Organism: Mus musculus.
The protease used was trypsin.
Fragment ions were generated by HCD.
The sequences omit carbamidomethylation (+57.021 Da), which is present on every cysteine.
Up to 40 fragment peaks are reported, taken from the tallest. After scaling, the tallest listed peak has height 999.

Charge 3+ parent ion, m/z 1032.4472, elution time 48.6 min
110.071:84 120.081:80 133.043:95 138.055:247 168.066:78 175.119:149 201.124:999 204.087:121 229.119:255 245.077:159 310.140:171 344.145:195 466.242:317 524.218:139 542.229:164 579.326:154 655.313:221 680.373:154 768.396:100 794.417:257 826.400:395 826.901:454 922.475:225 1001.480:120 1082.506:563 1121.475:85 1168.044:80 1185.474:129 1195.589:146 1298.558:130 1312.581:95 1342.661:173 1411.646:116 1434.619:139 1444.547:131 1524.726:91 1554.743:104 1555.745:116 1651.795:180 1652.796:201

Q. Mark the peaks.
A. H immonium 110.071 | F immonium 120.081 | C(cam) immonium 133.043 | y1 175.119 | a2 201.124 | b2 229.119 | int. DE 245.077 | int. PPD 310.140 | b3 344.145 | y4 466.242 | y5 579.326 | y6 680.373 | y7 794.417 | y14(2+) 826.400 | y14(2+) 13C 826.901 | y8 922.475 | y9 1082.506 | y10 1195.589 | y11 1342.661 | b12 1444.547 | y13 1554.743 | y13 13C 1555.745 | y14 1651.795 | y14 13C 1652.796

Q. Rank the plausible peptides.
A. DIDECETGIHNCPPDFICQNTLGSFR (near certain)

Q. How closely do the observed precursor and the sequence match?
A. theoretical_mz=1032.4479; error=-0.7 ppm.